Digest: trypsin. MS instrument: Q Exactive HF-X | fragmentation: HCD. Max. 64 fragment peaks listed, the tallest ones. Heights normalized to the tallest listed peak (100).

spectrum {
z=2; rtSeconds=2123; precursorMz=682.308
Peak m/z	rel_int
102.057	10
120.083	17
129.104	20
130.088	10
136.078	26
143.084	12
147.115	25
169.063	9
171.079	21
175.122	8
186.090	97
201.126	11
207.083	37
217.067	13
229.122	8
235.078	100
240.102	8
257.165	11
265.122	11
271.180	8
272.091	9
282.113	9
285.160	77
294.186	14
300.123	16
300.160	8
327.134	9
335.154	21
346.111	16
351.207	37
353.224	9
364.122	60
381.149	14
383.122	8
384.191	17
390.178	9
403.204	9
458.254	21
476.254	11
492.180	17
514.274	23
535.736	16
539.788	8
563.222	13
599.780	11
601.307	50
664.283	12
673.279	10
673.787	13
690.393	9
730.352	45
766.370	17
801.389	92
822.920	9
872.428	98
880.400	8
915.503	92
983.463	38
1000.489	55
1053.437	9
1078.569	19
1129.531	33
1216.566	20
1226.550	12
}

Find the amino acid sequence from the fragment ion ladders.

Precursor m/z 682.308 at 2+ works out to 1362.601 Da neutral mass.

y ladder, read from the C-terminal end, beginning with water plus a proton (19.018):
y1 147.115: +128.097 = K
y2 294.186: +147.071 = F
y3 351.207: +57.021 = G
y4 514.274: +163.067 = Y
y5 601.307: +87.033 = S
y6 730.352: +129.045 = E
y7 801.389: +71.037 = A
y8 872.428: +71.039 = A
y9 1000.489: +128.061 = Q
y10 1129.531: +129.042 = E
y11 1216.566: +87.035 = S
The last y ion falls 147.04 short of MH+, which corresponds to M(+15.99)

b ladder, read from the N-terminal end, beginning with a proton (1.007):
b2 235.078: +234.071 = perhaps M(+15.99) + S (order unknown)
b3 364.122: +129.044 = E
b4 492.180: +128.058 = Q
b5 563.222: +71.042 = A

It matches M[Oxidation]SEQAAESYGFK, which is 1362.576 Da by calculation.

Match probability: 99%
Labelled peaks: {"Imm-E": 102.057, "Imm-F": 120.083, "y1-H2O": 129.104, "y1-NH3": 130.088, "Imm-Y": 136.078, "internal-AA": 143.084, "y1": 147.115, "b2-CH4SO": 171.079, "a2": 207.083, "b2-H2O": 217.067, "b2": 235.078, "y2": 294.186, "b3-CH4SO": 300.123, "b3-H2O": 346.111, "y3": 351.207, "b3": 364.122, "b4": 492.180, "y4": 514.274, "b5": 563.222, "y11-H2O++": 599.780, "y5": 601.307, "precursor-NH3++": 673.787, "y6": 730.352, "y7": 801.389, "y8": 872.428, "y9-NH3": 983.463, "y9": 1000.489, "y10": 1129.531, "y11": 1216.566}